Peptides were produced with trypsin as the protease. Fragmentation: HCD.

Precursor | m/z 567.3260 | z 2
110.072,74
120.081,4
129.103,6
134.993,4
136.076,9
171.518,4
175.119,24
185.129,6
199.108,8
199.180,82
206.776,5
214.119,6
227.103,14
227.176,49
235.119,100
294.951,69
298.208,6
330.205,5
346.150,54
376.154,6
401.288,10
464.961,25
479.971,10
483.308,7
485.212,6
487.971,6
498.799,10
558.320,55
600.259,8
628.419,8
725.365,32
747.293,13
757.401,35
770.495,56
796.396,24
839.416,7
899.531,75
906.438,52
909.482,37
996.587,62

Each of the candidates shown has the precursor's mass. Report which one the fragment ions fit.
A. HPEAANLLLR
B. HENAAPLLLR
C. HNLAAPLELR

A, which is HPEAANLLLR. Matched b and y fragment ions: 8 for A, 4 for B and 3 for C.

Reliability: secure
Ions assigned:
235.119	b2
199.180	int LL-28
899.531	y8
110.072	imm. H
996.587	y9
770.495	y7
558.320	precursor-18(2+)
346.150	b3-18
227.176	int LL
175.119	y1
227.103	int PE
401.288	y3
498.799	y9(2+)
199.108	int PE-28
628.419	y5